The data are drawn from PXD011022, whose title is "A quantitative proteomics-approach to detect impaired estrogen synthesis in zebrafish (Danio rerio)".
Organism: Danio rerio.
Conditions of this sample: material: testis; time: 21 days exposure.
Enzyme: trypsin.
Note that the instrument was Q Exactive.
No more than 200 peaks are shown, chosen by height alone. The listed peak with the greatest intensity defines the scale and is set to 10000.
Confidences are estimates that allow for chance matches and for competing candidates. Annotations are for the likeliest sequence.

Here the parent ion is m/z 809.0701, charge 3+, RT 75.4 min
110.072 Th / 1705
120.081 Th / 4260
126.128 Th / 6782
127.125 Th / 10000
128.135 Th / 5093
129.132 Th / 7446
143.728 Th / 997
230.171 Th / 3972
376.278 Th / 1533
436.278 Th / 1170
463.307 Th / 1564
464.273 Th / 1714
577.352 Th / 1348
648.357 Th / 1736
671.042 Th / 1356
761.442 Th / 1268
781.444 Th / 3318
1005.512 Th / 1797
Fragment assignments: 376.278 y1 +K(tmt) | 463.307 y2 +S | 577.352 y3 +N | 781.444 y5 +GF | 464.273 b2 +(tmt)-SF | 648.357 b4 +PS | 761.442 b5 +L | 1005.512 b7 +ED | 436.278 a2 | 120.081 imm. F | 230.171 intact tag | 126.128 tag reporter | 127.125 tag reporter | 128.135 tag reporter | 129.132 tag reporter
Rank 1: (tmt)-SFPSLEDSQFNYGFNSK(tmt)
How sure: 99%
Modified residues: a TMT 6/10/11-plex tag on the N-terminus and a TMT 6/10/11-plex tag on K17
Formula: C105[13C]8H163N23[15N]2O34
Monoisotopic mass: 2424.2003 Da
Error: -4.9 ppm
Backbone bonds with an ion: 8 of 16
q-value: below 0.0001
Measured neutral mass: 2424.188 Da
Order not fixed by the main ion series: S1-F2, P3-S4, E6-D7, S8-Y12, G13-F14